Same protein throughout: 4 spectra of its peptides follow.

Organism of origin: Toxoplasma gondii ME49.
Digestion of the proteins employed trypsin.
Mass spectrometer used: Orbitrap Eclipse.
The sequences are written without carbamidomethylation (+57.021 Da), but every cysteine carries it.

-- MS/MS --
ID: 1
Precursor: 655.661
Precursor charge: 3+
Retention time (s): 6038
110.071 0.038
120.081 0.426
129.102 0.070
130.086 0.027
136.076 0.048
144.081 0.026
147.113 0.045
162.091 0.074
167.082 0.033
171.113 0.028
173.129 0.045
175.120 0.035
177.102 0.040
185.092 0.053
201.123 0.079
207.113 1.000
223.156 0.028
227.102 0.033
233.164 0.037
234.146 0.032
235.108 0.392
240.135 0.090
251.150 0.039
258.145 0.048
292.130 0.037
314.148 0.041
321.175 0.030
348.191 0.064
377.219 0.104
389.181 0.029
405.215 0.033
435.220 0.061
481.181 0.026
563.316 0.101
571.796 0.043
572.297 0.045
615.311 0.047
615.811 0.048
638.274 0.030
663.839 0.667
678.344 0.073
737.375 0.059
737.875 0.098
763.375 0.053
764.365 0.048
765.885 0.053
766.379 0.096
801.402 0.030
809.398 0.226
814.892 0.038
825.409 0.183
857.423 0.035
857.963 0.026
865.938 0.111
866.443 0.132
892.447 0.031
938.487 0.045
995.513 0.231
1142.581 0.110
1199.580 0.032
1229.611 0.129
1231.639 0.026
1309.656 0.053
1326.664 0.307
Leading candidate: SFLSGFPSFGLFDKNSSK
Estimated confidence: very strong
Peak labels:
147.113	y1
234.146	y2
321.175	y3
563.316	y5
678.344	y6
825.409	y7
938.487	y8
995.513	y9
1142.581	y10
571.796	y10²⁺
1229.611	y11
615.311	y11²⁺
1326.664	y12
663.839	y12²⁺
737.375	y13²⁺
809.398	y15²⁺
865.938	y16²⁺
235.108	b2
348.191	b3
435.220	b4
765.885	b14²⁺
129.102	y1-H2O
130.086	y1-NH3
1309.656	y12-NH3
857.423	b16-H2O²⁺
207.113	a2
167.082	PS-H2O internal
171.113	GL internal
173.129	LS-CO internal
185.092	PS internal
201.123	LS internal
240.135	LSG-H2O internal
258.145	LSG internal
292.130	SGF internal
389.181	SGFP internal
405.215	FLSG internal
120.081	Imm-F
572.297	y10²⁺+i
615.811	y11²⁺+i
737.875	y13²⁺+i
866.443	y16²⁺+i

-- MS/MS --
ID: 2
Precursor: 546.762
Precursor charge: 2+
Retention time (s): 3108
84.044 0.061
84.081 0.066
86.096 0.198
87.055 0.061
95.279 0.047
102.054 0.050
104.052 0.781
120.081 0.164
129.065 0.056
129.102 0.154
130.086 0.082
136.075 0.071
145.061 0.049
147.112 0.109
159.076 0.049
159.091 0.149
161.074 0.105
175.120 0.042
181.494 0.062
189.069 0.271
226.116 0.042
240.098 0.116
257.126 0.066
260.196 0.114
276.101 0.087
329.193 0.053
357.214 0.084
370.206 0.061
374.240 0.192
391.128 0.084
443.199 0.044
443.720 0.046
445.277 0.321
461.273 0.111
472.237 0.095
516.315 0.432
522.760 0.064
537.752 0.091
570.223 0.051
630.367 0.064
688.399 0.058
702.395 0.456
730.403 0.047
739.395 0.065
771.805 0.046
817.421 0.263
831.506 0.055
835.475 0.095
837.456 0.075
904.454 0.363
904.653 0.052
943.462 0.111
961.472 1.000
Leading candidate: MGSDWAANLK
Estimated confidence: very strong
Peak labels:
147.112	y1
260.196	y2
374.240	y3
445.277	y4
516.315	y5
702.395	y6
817.421	y7
904.454	y8
961.472	y9
189.069	b2
276.101	b3
391.128	b4
129.102	y1-H2O
130.086	y1-NH3
357.214	y3-NH3
443.720	y8-H2O²⁺
943.462	y9-H2O
472.237	y9-H2O²⁺
161.074	a2
537.752	precursor-H2O²⁺
145.061	GS internal
257.126	AAN internal
370.206	AANL internal
84.081	Imm-K-NH3
86.096	Imm-L/I
87.055	Imm-N
104.052	Imm-M
159.091	Imm-W

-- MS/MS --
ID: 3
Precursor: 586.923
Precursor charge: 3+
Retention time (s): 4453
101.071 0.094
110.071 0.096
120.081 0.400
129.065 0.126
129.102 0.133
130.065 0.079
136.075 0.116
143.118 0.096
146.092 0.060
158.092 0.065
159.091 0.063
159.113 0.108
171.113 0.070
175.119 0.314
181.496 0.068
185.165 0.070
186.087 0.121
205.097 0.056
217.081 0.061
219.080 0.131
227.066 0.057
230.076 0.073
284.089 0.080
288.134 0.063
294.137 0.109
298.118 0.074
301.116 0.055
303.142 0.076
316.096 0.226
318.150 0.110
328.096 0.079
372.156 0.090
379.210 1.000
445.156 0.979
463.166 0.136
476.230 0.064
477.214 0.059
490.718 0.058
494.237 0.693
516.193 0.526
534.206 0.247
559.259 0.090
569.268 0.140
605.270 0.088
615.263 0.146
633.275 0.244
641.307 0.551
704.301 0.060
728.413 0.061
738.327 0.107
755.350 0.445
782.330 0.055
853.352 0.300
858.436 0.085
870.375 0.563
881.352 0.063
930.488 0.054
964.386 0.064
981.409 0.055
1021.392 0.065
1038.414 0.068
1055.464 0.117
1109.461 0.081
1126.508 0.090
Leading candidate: EWM(ox)AVAGQDNFDGFR
Estimated confidence: very strong
Peak labels:
175.119	y1
379.210	y3
494.237	y4
641.307	y5
755.350	y6
870.375	y7
1055.464	y9
1126.508	y10
463.166	b3
534.206	b4
633.275	b5
704.301	b6
158.092	y1-NH3
476.230	y4-H2O
477.214	y4-NH3
738.327	y6-NH3
853.352	y7-NH3
981.409	y8-NH3
490.718	y8-H2O²⁺
1038.414	y9-NH3
1109.461	y10-NH3
298.118	b2-H2O
445.156	b3-H2O
516.193	b4-H2O
615.263	b5-H2O
288.134	a2
129.065	AG internal
143.118	AV-CO internal
171.113	AV internal
186.087	GQ internal
205.097	GF internal
219.080	M(ox)A internal
230.076	DN internal
301.116	GQD internal
318.150	M(ox)AV internal
372.156	AGQD internal
101.071	Imm-Q
120.081	Imm-F
159.091	Imm-W

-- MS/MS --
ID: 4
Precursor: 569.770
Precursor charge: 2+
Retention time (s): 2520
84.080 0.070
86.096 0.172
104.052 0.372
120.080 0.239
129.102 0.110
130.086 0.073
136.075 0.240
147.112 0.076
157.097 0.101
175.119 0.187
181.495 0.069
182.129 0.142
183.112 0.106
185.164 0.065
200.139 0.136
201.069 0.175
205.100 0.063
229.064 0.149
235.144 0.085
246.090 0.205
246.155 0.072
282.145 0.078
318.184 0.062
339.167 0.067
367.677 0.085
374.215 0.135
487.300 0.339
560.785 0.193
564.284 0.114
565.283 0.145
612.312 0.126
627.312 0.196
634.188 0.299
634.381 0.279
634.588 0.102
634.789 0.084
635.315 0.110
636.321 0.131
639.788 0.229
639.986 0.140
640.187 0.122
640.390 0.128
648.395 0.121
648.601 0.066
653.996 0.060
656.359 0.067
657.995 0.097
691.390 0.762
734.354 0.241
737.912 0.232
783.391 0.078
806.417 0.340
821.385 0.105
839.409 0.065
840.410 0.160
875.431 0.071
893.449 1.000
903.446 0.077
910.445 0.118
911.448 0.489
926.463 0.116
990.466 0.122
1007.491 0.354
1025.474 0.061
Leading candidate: MNSDGFLQAR
Estimated confidence: very strong
Peak labels:
175.119	y1
246.155	y2
374.215	y3
487.300	y4
691.390	y6
806.417	y7
893.449	y8
1007.491	y9
246.090	b2
875.431	y8-H2O
990.466	y9-NH3
229.064	b2-NH3
318.184	GFL internal
86.096	Imm-L/I
104.052	Imm-M
120.080	Imm-F

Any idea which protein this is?
Eukaryotic porin, putative (TGME49_218280, A0A125YIH2).

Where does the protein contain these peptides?
SFLSGFPSFGLFDKNSSK (61-78), EWMAVAGQDNFDGFR (167-181), MNSDGFLQAR (241-250), MGSDWAANLK (286-295).

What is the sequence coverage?
Coverage: 53 of 466 residues, 11%.